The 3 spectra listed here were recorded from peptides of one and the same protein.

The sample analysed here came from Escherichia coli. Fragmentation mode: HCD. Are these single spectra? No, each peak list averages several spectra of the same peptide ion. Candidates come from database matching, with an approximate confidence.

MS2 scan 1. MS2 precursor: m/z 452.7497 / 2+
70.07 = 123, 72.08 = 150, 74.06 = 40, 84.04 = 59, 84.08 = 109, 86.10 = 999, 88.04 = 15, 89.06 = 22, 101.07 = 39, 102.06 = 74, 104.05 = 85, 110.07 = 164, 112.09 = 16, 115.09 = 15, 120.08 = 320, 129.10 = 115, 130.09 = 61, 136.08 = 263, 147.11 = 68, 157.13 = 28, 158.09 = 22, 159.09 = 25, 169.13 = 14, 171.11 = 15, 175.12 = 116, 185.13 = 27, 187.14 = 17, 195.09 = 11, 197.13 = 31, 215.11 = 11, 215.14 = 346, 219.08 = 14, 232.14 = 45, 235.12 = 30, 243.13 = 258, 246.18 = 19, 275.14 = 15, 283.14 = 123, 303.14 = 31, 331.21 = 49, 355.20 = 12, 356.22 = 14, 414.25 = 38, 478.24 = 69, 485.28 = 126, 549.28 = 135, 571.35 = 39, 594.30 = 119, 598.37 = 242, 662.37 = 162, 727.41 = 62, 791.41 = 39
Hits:
* LELAM[Oxidation]VGR [0.99]
Fragment assignments: 175.12 y1 | 232.14 y2 | 331.21 y3 | 478.24 y4 | 549.28 y5 | 275.14 y5++ | 662.37 y6 | 791.41 y7 | 243.13 b2 | 356.22 b3 | 158.09 y1-NH3 | 215.11 y2-NH3 | 414.25 y4-CH4SO | 485.28 y5-CH4SO | 598.37 y6-CH4SO | 727.41 y7-CH4SO | 215.14 a2 | 157.13 int(LA-CO) | 185.13 int(LA) | 219.08 int(AM[Oxidation]) | 72.08 imm(V) | 84.04 imm(E-H2O) | 86.10 imm(L/I) | 102.06 imm(E) | 104.05 imm(M) | 112.09 imm(R-NH3)

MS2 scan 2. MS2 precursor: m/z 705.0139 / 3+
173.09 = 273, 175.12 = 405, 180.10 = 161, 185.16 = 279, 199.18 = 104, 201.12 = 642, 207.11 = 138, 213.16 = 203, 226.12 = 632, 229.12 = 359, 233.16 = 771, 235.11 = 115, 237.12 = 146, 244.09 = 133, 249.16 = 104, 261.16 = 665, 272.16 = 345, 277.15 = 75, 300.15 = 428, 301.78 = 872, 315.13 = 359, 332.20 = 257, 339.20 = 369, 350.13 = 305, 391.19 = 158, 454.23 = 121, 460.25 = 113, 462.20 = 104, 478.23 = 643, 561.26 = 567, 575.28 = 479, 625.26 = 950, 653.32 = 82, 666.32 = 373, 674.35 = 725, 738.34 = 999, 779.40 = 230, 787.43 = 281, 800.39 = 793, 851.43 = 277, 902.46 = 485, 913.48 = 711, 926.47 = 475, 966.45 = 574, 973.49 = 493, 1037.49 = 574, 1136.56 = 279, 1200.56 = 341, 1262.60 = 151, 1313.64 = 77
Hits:
* LFAQDPQLYADIIM[Oxidation]SSER [0.99]
Fragment assignments: 175.12 y1 | 391.19 y3 | 478.23 y4 | 625.26 y5 | 738.34 y6 | 851.43 y7 | 966.45 y8 | 1037.49 y9 | 1200.56 y10 | 1313.64 y11 | 261.16 b2 | 332.20 b3 | 460.25 b4 | 575.28 b5 | 800.39 b7 | 913.48 b8 | 1262.60 b11 | 561.26 y5-CH4SO | 674.35 y6-CH4SO | 787.43 y7-CH4SO | 902.46 y8-CH4SO | 973.49 y9-CH4SO | 1136.56 y10-CH4SO | 233.16 a2 | 201.12 int(DI-CO) | 207.11 int(YA-CO) | 226.12 int(PQ) | 229.12 int(DI) | 235.11 int(YA) | 244.09 int(QD) | 249.16 int(LY-CO) | 277.15 int(LY) | 300.15 int(ADI) | 315.13 int(AQD) | 339.20 int(PQL) | 350.13 int(YAD) | 454.23 int(DPQL) | 462.20 int(FAQD)

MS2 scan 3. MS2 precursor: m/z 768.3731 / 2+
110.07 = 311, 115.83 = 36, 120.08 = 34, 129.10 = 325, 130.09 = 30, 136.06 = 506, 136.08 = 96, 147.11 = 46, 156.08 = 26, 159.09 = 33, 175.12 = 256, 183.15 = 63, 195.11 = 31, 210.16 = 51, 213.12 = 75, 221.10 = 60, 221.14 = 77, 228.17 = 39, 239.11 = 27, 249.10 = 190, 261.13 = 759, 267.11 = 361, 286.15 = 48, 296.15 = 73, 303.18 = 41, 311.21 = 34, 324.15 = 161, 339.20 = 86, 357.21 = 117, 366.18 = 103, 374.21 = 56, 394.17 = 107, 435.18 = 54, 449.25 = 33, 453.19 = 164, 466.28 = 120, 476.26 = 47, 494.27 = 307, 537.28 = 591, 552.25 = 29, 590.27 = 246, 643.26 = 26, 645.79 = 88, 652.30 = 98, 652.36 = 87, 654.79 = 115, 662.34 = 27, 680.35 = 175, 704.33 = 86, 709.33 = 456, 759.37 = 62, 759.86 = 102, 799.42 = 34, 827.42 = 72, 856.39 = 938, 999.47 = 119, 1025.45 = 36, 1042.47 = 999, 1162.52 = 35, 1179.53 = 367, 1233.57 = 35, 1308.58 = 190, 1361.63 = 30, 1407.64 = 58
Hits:
* KVEHWFGDYAQR [0.99]
Fragment assignments: 175.12 y1 | 303.18 y2 | 374.21 y3 | 537.28 y4 | 652.30 y5 | 709.33 y6 | 856.39 y7 | 1042.47 y8 | 1179.53 y9 | 590.27 y9++ | 1308.58 y10 | 654.79 y10++ | 1407.64 y11 | 704.33 y11++ | 228.17 b2 | 357.21 b3 | 494.27 b4 | 680.35 b5 | 827.42 b6 | 999.47 b8 | 1233.57 b10 | 1361.63 b11 | 286.15 y2-NH3 | 1025.45 y8-NH3 | 645.79 y10-H2O++ | 210.16 b2-H2O | 339.20 b3-H2O | 476.26 b4-H2O | 662.34 b5-H2O | 466.28 a4 | 652.36 a5 | 799.42 a6 | 759.37 prec-H2O++ | 759.86 prec-NH3++ | 239.11 int(EH-CO) | 249.10 int(EH-H2O) | 267.11 int(EH) | 296.15 int(HW-CO) | 324.15 int(HW) | 366.18 int(VEH) | 435.18 int(EHW-H2O) | 453.19 int(EHW) | 552.25 int(VEHW) | 110.07 imm(H) | 120.08 imm(F) | 136.08 imm(Y) | 159.09 imm(W)

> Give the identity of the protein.
T-protein (tyrA, P07023).

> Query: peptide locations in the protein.
LELAMVGR (287-294), LFAQDPQLYADIIMSSER (295-312), KVEHWFGDYAQR (345-356).

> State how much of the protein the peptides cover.
covered=38; length=373 residues; coverage=10%